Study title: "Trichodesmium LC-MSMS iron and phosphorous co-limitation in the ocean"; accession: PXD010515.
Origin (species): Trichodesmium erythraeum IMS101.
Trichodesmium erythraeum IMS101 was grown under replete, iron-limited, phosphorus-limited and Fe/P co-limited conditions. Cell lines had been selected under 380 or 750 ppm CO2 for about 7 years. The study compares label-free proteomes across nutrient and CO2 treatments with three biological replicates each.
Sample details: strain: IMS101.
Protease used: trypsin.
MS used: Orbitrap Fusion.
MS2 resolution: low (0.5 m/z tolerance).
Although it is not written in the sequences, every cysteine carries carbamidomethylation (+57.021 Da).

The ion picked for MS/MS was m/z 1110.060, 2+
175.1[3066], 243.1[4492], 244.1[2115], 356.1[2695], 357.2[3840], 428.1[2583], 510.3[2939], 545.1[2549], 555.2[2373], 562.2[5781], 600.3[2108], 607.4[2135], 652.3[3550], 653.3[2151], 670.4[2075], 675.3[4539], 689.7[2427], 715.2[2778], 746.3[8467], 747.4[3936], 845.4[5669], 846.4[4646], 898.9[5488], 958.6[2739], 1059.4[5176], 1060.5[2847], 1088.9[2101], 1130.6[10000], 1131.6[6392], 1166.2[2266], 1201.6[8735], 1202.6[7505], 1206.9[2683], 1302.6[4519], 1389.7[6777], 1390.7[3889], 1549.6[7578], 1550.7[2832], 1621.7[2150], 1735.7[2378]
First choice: EIIENACSTAATIVAIQQMR
Estimated probability: 0.99
Modified residues: only the fixed ones | Elemental formula: C92H159N27O32S2 | Theoretical neutral mass: 2218.1086 Da | Intensity explained: 71% | Bond coverage: 14 of 19 | Organism: Trichodesmium erythraeum | Order taken from the database: E1-I2, E4-A6, Q17-M19
Annotated peaks: 175.1 y1, 243.1 b2, 356.1 b3, 545.1 y4-NH3, 562.2 y4, 652.3 b6-H2O or y12^2, 670.4 b6, 675.3 y5, 746.3 y6, 747.4 y6 iso1, 845.4 y7, 958.6 y8, 1059.4 y9, 1060.5 y9 iso1, 1130.6 y10, 1131.6 y10 iso1, 1201.6 y11, 1202.6 y11 iso1, 1302.6 y12, 1389.7 y13, 1390.7 y13 iso1, 1549.6 y14, 1550.7 y14 iso1